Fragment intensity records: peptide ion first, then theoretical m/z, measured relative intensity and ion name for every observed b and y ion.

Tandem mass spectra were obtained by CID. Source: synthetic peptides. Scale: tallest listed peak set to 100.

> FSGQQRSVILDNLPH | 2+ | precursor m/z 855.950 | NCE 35
253.130, 11 [y(2)] / 366.214, 2 [y(3)] / 411.229, 3 [y(7)(2+)] / 445.728, 2 [b(8)(2+)] / 480.257, 10 [y(4)] /
558.812, 2 [b(10)(2+)] / 582.330, 3 [y(10)(2+)] / 595.283, 11 [y(5)] / 616.325, 1 [b(11)(2+)] / 646.359, 1 [y(11)(2+)] /
673.347, 15 [b(12)(2+)] / 704.347, 11 [b(6)] / 708.367, 16 [y(6)] / 710.389, 3 [y(12)(2+)] / 729.889, 11 [b(13)(2+)] /
738.900, 9 [y(13)(2+)] / 778.415, 6 [b(14)(2+)] / 782.416, 7 [y(14)(2+)] / 791.379, 7 [b(7)] / 821.452, 14 [y(7)] /
890.448, 12 [b(8)] / 920.520, 3 [y(8)] / 1003.532, 28 [b(9)] / 1007.552, 4 [y(9)] / 1116.616, 26 [b(10)] /
1163.653, 1 [y(10)] / 1231.643, 48 [b(11)] / 1345.686, 5 [b(12)] / 1458.770, 100 [b(13)] / 1555.823, 2 [b(14)]

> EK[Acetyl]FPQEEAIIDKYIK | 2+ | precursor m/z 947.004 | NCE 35
300.155, 7 [b(2)] / 423.260, 9 [y(3)] / 447.224, 24 [b(3)] / 551.355, 28 [y(4)] / 666.382, 22 [y(5)] /
672.335, 2 [b(5)] / 675.369, 1 [y(11)(2+)] / 723.896, 90 [y(12)(2+)] / 779.466, 22 [y(6)] / 797.430, 42 [y(13)(2+)] /
801.378, 5 [b(6)] / 817.409, 6 [b(13)(2+)] / 873.951, 6 [b(14)(2+)] / 882.483, 20 [y(14)(2+)] / 892.550, 13 [y(7)] /
930.420, 10 [b(7)] / 963.587, 18 [y(8)] / 1001.457, 4 [b(8)] / 1092.630, 22 [y(9)] / 1114.542, 10 [b(9)] /
1221.672, 15 [y(10)] / 1227.626, 6 [b(10)] / 1342.652, 10 [b(11)] / 1349.731, 3 [y(11)] / 1446.784, 100 [y(12)] /
1470.747, 2 [b(12)] / 1593.852, 16 [y(13)] / 1633.811, 3 [b(13)] / 1746.895, 3 [b(14)]

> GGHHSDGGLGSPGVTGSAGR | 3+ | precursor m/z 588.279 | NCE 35
232.140, 1 [y(2)] / 303.178, 2 [y(3)] / 389.168, 1 [b(4)] / 390.210, 5 [y(4)] / 401.214, 100 [y(9)(2+)] /
409.681, 12 [b(9)(2+)] / 438.191, 9 [b(10)(2+)] / 444.730, 9 [y(10)(2+)] / 447.231, 28 [y(5)] / 473.241, 21 [y(11)(2+)] /
481.707, 70 [b(11)(2+)] / 530.234, 12 [b(12)(2+)] / 548.279, 48 [y(6)] / 558.294, 11 [y(13)(2+)] / 608.279, 36 [b(14)(2+)] /
647.347, 8 [y(7)] / 648.248, 3 [b(7)] / 658.803, 18 [b(15)(2+)] / 687.313, 6 [b(16)(2+)] / 704.369, 16 [y(8)] /
705.270, 7 [b(8)] / 730.829, 2 [b(17)(2+)] / 756.363, 1 [y(17)(2+)] / 766.348, 3 [b(18)(2+)] / 794.859, 1 [b(19)(2+)] /
801.421, 52 [y(9)] / 818.354, 9 [b(9)] / 875.375, 6 [b(10)] / 888.453, 3 [y(10)] / 945.475, 10 [y(11)] /
962.407, 37 [b(11)]

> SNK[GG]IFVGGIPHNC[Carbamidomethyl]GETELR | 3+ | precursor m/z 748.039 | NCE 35
288.203, 4 [y(2)] / 352.682, 1 [y(6)(2+)] / 402.224, 2 [b(6)(2+)] / 430.735, 2 [b(7)(2+)] / 444.220, 11 [b(3)] /
518.293, 4 [y(4)] / 557.304, 17 [b(4)] / 558.249, 7 [y(9)(2+)] / 564.314, 1 [b(10)(2+)] / 606.775, 51 [y(10)(2+)] /
632.844, 2 [b(11)(2+)] / 647.336, 2 [y(5)] / 663.317, 9 [y(11)(2+)] / 689.865, 2 [b(12)(2+)] / 691.828, 10 [y(12)(2+)] /
704.373, 14 [b(5)] / 720.338, 47 [y(13)(2+)] / 769.880, 26 [b(13)(2+)] / 803.441, 10 [b(6)] / 843.407, 100 [y(15)(2+)] /
860.462, 3 [b(7)] / 862.912, 4 [b(15)(2+)] / 864.388, 3 [y(7)] / 899.949, 45 [y(16)(2+)] / 913.436, 2 [b(16)(2+)] /
917.484, 3 [b(8)] / 977.957, 4 [b(17)(2+)] / 978.431, 6 [y(8)] / 1021.018, 5 [y(17)(2+)] / 1030.568, 8 [b(9)] /
1034.500, 3 [b(18)(2+)] / 1115.490, 2 [y(9)] / 1212.543, 9 [y(10)]

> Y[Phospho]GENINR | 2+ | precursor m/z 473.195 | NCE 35
175.119, 14 [y(1)] / 289.162, 100 [y(2)] / 301.058, 37 [b(2)] / 402.246, 33 [y(3)] / 430.101, 10 [b(3)] /
516.289, 52 [y(4)] / 544.144, 17 [b(4)] / 645.331, 14 [y(5)] / 657.228, 66 [b(5)] / 702.353, 6 [y(6)] /
771.271, 18 [b(6)]

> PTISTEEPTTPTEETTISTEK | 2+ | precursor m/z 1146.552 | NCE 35
377.203, 1 [y(3)] / 399.224, 2 [b(4)] / 464.235, 14 [y(4)] / 577.319, 2 [y(5)] / 629.314, 4 [b(6)] /
678.367, 3 [y(6)] / 758.357, 19 [b(7)] / 767.878, 2 [y(14)(2+)] / 779.415, 4 [y(7)] / 832.399, 1 [y(15)(2+)] /
855.409, 2 [b(8)] / 908.457, 5 [y(8)] / 947.444, 3 [y(17)(2+)] / 956.457, 5 [b(9)] / 990.960, 2 [y(18)(2+)] /
1037.500, 2 [y(9)] / 1047.502, 4 [y(19)(2+)] / 1057.505, 14 [b(10)] / 1098.026, 2 [y(20)(2+)] / 1235.600, 47 [y(11)] /
1336.648, 9 [y(12)] / 1384.648, 3 [b(13)] / 1437.696, 4 [y(13)] / 1513.690, 3 [b(14)] / 1534.748, 100 [y(14)] /
1614.738, 2 [b(15)] / 1663.791, 17 [y(15)] / 1715.786, 2 [b(16)] / 1792.833, 4 [y(16)] / 1828.870, 11 [b(17)] /
1893.881, 3 [y(17)] / 1980.913, 2 [y(18)]

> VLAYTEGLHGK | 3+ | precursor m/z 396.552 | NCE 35
213.160, 11 [b(2)] / 371.198, 2 [y(7)(2+)] / 452.730, 6 [y(8)(2+)] / 488.248, 100 [y(9)(2+)] / 544.790, 19 [y(10)(2+)] /
741.389, 2 [y(7)]

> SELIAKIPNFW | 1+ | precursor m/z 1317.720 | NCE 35
443.250, 3 [b(4)] / 514.287, 9 [b(5)] / 563.261, 4 [y(4)] / 642.382, 11 [b(6)] / 676.345, 4 [y(5)] /
755.466, 100 [b(7)] / 804.440, 7 [y(6)] / 852.519, 2 [b(8)] / 875.477, 6 [y(7)] / 966.562, 3 [b(9)] /
988.561, 2 [y(8)] / 1101.646, 4 [y(9)] / 1113.630, 24 [b(10)]

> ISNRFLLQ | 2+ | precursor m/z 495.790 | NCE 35
147.076, 16 [y(1)] / 201.123, 5 [b(2)] / 260.160, 33 [y(2)] / 366.214, 3 [b(6)(2+)] / 373.245, 4 [y(3)] /
395.732, 3 [y(6)(2+)] / 422.756, 9 [b(7)(2+)] / 439.248, 8 [y(7)(2+)] / 471.267, 9 [b(4)] / 520.313, 5 [y(4)] /
618.336, 11 [b(5)] / 676.414, 2 [y(5)] / 731.420, 60 [b(6)] / 790.457, 13 [y(6)] / 844.504, 100 [b(7)] /
877.489, 8 [y(7)]

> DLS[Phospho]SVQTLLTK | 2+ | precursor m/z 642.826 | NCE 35
229.118, 34 [b(2)] / 248.160, 31 [y(2)] / 288.192, 6 [y(5)(2+)] / 352.221, 1 [y(6)(2+)] / 361.245, 63 [y(3)] /
396.117, 11 [b(3)] / 401.755, 2 [y(7)(2+)] / 445.271, 2 [y(8)(2+)] / 474.329, 27 [y(4)] / 483.149, 7 [b(4)] /
528.770, 15 [y(9)(2+)] / 575.376, 70 [y(5)] / 582.217, 15 [b(5)] / 585.312, 61 [y(10)(2+)] / 703.435, 100 [y(6)] /
710.276, 16 [b(6)] / 802.503, 25 [y(7)] / 811.323, 10 [b(7)] / 889.535, 26 [y(8)] / 924.407, 15 [b(8)] /
1037.491, 16 [b(9)] / 1056.534, 62 [y(9)] / 1138.539, 6 [b(10)]

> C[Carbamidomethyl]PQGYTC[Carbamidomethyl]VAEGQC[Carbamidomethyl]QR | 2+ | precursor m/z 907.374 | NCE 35
303.178, 3 [y(2)] / 386.149, 12 [b(3)] / 443.171, 6 [b(4)] / 463.208, 20 [y(3)] / 591.267, 10 [y(4)] /
606.234, 16 [b(5)] / 648.288, 95 [y(5)] / 707.282, 10 [b(6)] / 777.331, 59 [y(6)] / 778.833, 46 [y(13)(2+)] /
827.359, 23 [y(14)(2+)] / 848.368, 100 [y(7)] / 867.312, 5 [b(7)] / 947.436, 25 [y(8)] / 966.381, 21 [b(8)] /
1037.418, 14 [b(9)] / 1107.467, 46 [y(9)] / 1166.460, 23 [b(10)] / 1208.515, 71 [y(10)] / 1223.482, 3 [b(11)] /
1351.541, 6 [b(12)] / 1371.578, 15 [y(11)] / 1428.599, 39 [y(12)] / 1511.571, 1 [b(13)] / 1556.658, 6 [y(13)] /
1639.630, 3 [b(14)]

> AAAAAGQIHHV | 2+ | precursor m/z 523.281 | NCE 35
214.119, 22 [b(3)] / 255.145, 13 [y(2)] / 285.156, 32 [b(4)] / 345.688, 2 [y(6)(2+)] / 356.193, 23 [b(5)] /
381.206, 9 [y(7)(2+)] / 392.204, 23 [y(3)] / 396.212, 2 [b(9)(2+)] / 413.214, 5 [b(6)] / 416.725, 40 [y(8)(2+)] /
452.243, 98 [y(9)(2+)] / 464.741, 23 [b(10)(2+)] / 487.762, 15 [y(10)(2+)] / 505.288, 24 [y(4)] / 541.273, 5 [b(7)] /
633.347, 10 [y(5)] / 654.357, 12 [b(8)] / 690.368, 100 [y(6)] / 761.405, 61 [y(7)] / 791.416, 12 [b(9)] /
832.442, 18 [y(8)] / 903.480, 8 [y(9)] / 928.475, 1 [b(10)]